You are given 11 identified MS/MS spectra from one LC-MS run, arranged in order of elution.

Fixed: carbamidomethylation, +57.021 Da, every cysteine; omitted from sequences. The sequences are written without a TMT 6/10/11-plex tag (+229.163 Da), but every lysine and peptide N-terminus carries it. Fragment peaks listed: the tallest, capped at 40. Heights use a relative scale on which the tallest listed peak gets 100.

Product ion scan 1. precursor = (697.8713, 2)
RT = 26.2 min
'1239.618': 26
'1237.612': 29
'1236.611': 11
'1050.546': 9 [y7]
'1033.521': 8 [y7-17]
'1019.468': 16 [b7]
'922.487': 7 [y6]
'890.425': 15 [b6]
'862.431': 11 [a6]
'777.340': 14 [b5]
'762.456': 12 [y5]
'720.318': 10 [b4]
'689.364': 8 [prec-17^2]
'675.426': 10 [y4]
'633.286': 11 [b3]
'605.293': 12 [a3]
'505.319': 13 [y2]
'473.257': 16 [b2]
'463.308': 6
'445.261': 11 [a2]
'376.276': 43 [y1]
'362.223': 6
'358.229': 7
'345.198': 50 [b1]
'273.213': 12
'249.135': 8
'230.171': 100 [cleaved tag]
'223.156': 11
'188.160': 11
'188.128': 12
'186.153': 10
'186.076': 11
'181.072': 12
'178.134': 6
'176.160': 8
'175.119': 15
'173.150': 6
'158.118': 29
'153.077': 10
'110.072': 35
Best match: DQCSGLEK
Assignment confidence: 0.99
Runners-up: none found

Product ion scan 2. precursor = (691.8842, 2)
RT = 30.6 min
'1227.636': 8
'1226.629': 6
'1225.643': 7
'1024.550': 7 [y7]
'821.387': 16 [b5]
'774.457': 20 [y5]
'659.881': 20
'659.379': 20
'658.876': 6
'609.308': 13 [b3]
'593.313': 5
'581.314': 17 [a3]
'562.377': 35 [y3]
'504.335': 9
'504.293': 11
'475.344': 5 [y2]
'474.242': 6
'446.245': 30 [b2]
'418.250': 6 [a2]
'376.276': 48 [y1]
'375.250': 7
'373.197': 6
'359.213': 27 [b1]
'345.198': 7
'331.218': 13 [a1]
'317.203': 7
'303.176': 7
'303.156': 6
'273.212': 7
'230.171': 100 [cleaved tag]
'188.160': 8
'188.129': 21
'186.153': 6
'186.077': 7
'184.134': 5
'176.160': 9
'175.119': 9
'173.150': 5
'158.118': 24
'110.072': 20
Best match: ESYPDSVK
Assignment confidence: 0.99
Runners-up: none found

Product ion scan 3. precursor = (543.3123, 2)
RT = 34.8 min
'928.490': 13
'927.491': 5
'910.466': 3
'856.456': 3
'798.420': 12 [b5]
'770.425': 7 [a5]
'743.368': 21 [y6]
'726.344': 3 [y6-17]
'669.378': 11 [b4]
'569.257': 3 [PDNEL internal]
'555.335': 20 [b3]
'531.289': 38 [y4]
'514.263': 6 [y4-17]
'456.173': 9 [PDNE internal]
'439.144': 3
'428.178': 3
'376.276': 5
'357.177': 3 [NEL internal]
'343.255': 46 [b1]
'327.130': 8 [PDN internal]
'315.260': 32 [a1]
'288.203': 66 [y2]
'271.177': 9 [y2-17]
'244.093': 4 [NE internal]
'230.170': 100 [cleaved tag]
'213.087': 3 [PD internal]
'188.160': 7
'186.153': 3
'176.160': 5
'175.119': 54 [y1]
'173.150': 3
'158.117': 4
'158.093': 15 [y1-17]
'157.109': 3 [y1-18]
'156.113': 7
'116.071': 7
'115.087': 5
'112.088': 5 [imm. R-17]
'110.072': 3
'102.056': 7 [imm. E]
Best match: LPDNELR
Assignment confidence: 0.98
Runners-up: none found

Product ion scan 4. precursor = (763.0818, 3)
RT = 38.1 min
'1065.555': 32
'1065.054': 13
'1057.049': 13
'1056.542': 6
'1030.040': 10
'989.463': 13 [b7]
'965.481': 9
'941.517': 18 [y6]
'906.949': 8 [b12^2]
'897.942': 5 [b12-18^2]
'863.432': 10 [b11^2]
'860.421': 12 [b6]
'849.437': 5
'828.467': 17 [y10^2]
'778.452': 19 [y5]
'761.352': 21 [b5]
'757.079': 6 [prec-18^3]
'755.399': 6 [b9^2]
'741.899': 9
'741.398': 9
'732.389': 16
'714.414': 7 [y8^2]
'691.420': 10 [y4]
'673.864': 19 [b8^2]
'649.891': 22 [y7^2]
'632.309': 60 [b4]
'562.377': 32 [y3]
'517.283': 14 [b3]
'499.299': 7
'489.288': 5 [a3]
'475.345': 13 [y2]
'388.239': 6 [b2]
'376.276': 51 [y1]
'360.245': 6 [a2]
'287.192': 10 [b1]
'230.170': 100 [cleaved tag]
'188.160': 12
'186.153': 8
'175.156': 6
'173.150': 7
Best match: GTEDEVEKYSESVK
Assignment confidence: 0.99
Runners-up: none found

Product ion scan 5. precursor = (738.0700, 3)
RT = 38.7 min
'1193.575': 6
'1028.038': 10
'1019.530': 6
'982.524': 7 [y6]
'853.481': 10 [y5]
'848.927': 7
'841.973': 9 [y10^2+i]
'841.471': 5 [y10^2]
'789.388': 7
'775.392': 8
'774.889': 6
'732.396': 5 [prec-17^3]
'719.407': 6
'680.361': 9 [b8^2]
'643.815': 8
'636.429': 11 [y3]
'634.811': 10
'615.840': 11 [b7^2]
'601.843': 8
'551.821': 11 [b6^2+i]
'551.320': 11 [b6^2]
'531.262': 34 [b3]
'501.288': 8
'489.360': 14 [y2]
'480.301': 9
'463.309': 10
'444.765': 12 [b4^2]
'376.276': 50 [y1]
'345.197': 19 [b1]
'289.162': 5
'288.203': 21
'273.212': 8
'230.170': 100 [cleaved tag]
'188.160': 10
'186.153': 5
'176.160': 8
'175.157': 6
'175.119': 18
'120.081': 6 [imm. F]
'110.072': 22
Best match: DADKVNEEGCFIK
Assignment confidence: 0.99
Runners-up: none found

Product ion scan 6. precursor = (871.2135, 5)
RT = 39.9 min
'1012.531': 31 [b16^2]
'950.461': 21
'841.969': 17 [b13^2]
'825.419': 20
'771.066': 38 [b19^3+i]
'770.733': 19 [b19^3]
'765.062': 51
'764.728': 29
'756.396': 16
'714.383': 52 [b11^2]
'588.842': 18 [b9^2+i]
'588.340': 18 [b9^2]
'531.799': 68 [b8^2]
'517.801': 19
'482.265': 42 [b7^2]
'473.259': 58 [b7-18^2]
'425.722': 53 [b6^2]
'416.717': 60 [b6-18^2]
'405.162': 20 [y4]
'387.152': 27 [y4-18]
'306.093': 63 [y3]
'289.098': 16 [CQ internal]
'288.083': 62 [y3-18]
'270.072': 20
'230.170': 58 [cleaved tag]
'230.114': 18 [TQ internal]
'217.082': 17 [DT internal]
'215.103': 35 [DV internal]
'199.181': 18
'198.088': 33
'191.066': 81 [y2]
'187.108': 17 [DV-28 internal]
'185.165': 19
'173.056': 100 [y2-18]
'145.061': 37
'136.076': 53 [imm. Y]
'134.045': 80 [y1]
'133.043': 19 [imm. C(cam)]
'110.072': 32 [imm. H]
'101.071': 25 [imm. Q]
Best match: HGTTHSLVIHDVRPEDQGTYSCQAGQDSADTQLLVDGD
Assignment confidence: 0.90
Runners-up: none found

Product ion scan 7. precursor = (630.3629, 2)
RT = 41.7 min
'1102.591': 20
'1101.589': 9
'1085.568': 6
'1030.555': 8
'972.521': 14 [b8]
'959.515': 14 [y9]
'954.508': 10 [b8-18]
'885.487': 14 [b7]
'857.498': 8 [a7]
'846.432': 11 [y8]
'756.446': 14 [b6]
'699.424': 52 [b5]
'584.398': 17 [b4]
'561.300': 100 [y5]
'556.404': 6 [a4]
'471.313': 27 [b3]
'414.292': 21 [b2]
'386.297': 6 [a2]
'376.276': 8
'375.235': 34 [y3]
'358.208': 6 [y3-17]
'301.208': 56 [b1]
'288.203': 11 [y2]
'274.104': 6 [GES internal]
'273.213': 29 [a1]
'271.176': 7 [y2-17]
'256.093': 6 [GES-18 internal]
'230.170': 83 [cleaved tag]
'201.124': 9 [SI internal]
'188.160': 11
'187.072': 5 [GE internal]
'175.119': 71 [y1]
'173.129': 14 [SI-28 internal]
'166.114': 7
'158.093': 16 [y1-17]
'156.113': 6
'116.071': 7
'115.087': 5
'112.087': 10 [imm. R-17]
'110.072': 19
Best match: ALGLDGESIR
Assignment confidence: 0.99
Runners-up: none found

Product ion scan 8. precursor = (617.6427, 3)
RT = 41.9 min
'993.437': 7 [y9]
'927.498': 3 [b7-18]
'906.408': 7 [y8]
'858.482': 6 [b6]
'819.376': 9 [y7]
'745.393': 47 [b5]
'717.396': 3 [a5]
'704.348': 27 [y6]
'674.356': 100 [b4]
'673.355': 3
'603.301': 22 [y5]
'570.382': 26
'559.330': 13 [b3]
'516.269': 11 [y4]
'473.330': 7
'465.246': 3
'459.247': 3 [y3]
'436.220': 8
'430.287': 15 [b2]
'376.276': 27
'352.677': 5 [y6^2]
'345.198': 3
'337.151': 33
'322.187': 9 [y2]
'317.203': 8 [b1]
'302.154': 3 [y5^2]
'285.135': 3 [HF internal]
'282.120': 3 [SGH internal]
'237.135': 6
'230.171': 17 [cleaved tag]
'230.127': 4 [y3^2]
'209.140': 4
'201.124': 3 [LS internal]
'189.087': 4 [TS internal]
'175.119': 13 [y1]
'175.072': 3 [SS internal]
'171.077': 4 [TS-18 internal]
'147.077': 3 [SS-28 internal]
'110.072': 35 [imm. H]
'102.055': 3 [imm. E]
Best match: SLEDALSSDTSGHFR
Assignment confidence: 0.99
Runners-up: none found

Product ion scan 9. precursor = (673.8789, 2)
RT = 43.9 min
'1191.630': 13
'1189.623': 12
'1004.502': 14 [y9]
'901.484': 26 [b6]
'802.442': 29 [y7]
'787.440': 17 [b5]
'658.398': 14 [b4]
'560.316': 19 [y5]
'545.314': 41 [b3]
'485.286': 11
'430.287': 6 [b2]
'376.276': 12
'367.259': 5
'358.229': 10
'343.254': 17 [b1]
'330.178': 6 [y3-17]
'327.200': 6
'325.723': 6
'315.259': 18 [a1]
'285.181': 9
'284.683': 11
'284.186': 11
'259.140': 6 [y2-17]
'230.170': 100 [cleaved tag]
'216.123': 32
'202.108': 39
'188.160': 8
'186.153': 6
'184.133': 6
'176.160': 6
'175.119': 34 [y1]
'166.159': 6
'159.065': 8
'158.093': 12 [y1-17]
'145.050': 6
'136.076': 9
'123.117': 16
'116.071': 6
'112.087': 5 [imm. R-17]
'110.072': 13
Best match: ISDLENVATR
Assignment confidence: 0.99
Runners-up: none found

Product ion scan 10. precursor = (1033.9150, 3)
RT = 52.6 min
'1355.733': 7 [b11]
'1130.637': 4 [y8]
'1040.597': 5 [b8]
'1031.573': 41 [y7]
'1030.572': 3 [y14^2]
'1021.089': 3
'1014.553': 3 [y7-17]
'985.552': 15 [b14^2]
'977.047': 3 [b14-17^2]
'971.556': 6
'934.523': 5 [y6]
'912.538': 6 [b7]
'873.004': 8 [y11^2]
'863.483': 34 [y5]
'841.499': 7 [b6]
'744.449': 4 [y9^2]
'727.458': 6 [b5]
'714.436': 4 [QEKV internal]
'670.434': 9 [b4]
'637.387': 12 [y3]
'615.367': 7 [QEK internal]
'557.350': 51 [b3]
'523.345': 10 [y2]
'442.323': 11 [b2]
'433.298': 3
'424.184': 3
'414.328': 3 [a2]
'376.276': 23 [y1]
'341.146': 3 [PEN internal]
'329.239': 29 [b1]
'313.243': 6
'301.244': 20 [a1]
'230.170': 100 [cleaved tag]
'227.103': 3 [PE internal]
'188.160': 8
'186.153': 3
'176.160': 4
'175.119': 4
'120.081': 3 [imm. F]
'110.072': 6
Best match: VIDLGNAQSLDQEKVPAPENFK
Assignment confidence: 0.99
Runners-up: none found

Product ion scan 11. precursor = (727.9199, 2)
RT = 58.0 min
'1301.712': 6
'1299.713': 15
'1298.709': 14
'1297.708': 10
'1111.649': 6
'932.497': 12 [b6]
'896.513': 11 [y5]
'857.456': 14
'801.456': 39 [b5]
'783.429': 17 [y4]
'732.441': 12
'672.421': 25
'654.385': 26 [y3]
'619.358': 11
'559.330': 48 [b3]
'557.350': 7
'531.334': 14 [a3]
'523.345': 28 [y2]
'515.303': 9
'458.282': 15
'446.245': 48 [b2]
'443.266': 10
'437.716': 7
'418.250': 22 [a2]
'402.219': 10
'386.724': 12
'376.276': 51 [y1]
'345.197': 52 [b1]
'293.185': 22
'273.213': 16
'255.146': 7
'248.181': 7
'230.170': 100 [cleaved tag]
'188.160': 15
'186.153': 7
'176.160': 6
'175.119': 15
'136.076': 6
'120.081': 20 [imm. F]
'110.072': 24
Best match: DTLLEMFK
Assignment confidence: 0.99
Runners-up: none found

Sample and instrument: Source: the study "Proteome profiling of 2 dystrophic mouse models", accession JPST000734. The sample under study is from Mus musculus. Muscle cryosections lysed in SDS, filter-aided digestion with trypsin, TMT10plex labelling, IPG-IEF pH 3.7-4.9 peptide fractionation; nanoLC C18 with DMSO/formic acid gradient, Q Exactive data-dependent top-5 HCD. Protein cleavage by trypsin. MS instrument: Q Exactive | fragmentation: HCD.